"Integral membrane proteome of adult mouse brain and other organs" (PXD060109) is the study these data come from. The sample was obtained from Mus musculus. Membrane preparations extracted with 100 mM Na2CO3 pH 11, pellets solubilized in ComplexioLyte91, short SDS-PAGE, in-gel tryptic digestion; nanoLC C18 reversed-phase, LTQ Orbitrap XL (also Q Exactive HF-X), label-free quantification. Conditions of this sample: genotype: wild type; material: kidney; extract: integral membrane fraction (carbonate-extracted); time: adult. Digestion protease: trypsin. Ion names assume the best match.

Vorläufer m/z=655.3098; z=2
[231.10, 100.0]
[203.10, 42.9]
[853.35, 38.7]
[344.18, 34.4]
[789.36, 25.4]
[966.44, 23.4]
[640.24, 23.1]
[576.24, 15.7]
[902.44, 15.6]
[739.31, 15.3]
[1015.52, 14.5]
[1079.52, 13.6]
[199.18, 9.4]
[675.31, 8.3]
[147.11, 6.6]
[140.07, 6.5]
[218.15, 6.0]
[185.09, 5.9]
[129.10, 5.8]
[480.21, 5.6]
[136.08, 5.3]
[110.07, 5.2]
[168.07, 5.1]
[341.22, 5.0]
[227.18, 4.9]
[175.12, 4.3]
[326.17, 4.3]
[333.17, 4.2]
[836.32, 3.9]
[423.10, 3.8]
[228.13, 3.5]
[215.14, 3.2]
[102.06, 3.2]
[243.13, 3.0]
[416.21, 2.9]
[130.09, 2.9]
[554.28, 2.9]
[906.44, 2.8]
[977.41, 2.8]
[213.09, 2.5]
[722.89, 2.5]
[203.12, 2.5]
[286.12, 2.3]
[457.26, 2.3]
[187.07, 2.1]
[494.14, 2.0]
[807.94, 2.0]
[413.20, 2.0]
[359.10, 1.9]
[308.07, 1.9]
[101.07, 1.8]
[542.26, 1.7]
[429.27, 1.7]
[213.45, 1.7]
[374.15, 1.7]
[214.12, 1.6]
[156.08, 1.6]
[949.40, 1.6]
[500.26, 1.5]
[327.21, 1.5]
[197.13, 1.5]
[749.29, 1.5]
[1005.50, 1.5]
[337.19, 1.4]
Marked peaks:
mz,ion
147.11,y1
218.15,y2
333.17,y3
480.21,y4
640.24,y5
739.31,y6
853.35,y7
966.44,y8
1079.52,y9
231.10,b2
344.18,b3
457.26,b4
129.10,y1-H2O
130.09,y1-NH3
416.21,y4-CH4SO
576.24,y5-CH4SO
675.31,y6-CH4SO
789.36,y7-CH4SO
836.32,y7-NH3
902.44,y8-CH4SO
1015.52,y9-CH4SO
213.09,b2-H2O
326.17,b3-H2O
554.28,b5-NH3
203.10,a2
187.07,internal DA
199.18,internal LL-CO
214.12,internal NV
215.14,internal EL-CO
227.18,internal LL
228.13,internal LN
243.13,internal EL
308.07,internal C[Carbamidomethyl]M[Oxidation]
341.22,internal LLN
374.15,internal NVC[Carbamidomethyl]
423.10,internal C[Carbamidomethyl]M[Oxidation]D
494.14,internal C[Carbamidomethyl]M[Oxidation]DA
102.06,imm(E)
Candidate: TELLNVC[Carbamidomethyl]M[Oxidation]DAK (near certain)
Chemical formula: C53H92N14O20S2; Calculated monoisotopic mass: 1308.6054 Da; Precursor mass error: -0.2 ppm; Matched intensity: 87%; Backbone bonds with an ion: 9 of 10; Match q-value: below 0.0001; Protein match: Folate receptor alpha (Folr1, P35846); Species: Mus musculus; Measured neutral mass: 1308.605 Da; Stretches of unproven order: T1-E2